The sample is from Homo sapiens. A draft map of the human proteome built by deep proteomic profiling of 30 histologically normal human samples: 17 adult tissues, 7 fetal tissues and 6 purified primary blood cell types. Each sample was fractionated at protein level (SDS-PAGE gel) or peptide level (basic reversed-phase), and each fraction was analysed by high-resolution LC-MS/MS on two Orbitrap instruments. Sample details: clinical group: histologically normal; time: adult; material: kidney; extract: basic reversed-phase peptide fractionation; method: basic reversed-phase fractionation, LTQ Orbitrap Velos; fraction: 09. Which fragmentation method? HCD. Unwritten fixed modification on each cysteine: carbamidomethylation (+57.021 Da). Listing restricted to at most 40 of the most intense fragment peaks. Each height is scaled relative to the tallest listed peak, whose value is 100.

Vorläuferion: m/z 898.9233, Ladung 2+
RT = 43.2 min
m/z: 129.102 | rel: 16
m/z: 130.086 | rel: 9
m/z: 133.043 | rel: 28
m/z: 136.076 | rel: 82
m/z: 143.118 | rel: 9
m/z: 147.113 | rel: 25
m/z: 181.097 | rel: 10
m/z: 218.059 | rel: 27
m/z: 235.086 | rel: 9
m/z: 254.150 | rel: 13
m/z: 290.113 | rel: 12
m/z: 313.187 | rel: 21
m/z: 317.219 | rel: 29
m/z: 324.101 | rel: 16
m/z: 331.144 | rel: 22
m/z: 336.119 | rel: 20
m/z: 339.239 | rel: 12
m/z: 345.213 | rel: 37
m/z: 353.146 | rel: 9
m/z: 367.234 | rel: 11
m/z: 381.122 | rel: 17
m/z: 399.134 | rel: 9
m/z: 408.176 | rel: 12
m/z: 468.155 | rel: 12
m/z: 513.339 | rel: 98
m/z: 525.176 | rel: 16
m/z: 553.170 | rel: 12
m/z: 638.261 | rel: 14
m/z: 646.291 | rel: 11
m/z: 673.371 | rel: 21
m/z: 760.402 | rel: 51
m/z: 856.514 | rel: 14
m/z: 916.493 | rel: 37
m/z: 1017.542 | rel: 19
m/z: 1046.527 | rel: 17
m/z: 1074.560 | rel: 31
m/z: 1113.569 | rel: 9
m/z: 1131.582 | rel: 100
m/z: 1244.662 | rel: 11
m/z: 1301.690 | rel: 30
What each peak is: 147.113 y1 +K, 317.219 y3 +GI, 513.339 y5 +PV, 673.371 y6 +C, 760.402 y7 +S, 916.493 y9 +GV, 1017.542 y10 +T, 1074.560 y11 +G, 1131.582 y12 +G, 1244.662 y13 +L, 1301.690 y14 +G, 336.119 b3 +N(+0.98)GY, 553.170 b5 +CG, 129.102 y1-H2O, 130.086 y1-NH3, 1113.569 y12-H2O, 525.176 a5, 218.059 CG internal, 254.150 PVG internal, 324.101 YC internal, 331.144 CGL internal, 367.234 PVGI internal, 381.122 GYC internal, 133.043 C(cam) immonium, 136.076 Y immonium
Suggested sequence: N(+0.98)GYCGLGGTGVSCPVGIK - confident
Mods: deamidation on N1 | Mass error: +4.9 ppm | Intensity explained: 78% | Cleavages seen: 12 of 17 | Measured neutral mass: 1795.832 Da | Order not shown by the fragments: N1-Y3, G10-V11, P14-V15, G16-I17